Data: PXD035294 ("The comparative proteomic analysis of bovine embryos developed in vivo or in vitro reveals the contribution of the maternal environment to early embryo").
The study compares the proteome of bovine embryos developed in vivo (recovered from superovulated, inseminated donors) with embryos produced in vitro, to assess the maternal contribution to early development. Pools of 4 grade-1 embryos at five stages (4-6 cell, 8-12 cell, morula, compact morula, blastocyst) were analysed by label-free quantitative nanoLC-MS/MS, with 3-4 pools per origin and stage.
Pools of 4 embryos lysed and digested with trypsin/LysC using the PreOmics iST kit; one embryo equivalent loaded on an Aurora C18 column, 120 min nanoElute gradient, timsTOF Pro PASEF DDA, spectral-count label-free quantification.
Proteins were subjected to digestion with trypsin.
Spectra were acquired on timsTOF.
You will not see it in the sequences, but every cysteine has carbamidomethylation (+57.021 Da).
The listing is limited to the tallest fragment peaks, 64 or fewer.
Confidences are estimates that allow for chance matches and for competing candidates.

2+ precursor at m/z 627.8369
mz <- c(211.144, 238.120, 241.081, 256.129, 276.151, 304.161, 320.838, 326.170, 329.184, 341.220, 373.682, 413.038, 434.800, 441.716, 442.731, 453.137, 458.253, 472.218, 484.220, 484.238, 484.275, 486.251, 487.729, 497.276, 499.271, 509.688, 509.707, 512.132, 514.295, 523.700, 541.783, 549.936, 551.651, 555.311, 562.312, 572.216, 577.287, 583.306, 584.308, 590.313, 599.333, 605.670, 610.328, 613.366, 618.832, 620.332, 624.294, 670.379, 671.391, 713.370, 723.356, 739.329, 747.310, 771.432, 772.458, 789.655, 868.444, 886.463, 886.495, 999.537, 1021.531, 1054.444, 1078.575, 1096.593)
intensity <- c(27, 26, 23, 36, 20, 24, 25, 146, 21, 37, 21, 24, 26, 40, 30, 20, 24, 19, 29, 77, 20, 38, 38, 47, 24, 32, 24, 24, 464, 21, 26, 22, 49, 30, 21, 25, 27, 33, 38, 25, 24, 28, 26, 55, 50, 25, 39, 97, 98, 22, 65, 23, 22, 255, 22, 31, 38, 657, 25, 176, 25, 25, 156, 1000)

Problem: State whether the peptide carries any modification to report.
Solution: No, nothing to report.

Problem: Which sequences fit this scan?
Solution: GTPLDTGVPLER
ID confidence: secure

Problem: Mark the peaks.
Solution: {"1096.593": "y10", "886.463": "y8", "514.295": "y4", "771.432": "y7", "999.537": "y9", "1078.575": "y10-H2O", "326.170": "internal PLD", "670.379": "y6", "484.238": "b5", "723.356": "b8-H2O", "613.366": "y5", "618.832": "prec-H2O^2", "497.276": "y4-NH3", "624.294": "b7-H2O", "868.444": "y8-H2O", "256.129": "b3", "583.306": "internal PLDTGV", "211.144": "internal PL", "238.120": "b3-H2O", "590.313": "y11-H2O^2", "304.161": "y2", "599.333": "y11^2"}

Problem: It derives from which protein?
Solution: Pyruvate carboxylase, mitochondrial (PC, Q29RK2), residues 819 to 830.

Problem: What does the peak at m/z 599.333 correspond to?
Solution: m/z 599.333, ion y11^2, the last 11 residues (TPLDTGVPLER), charge 2+.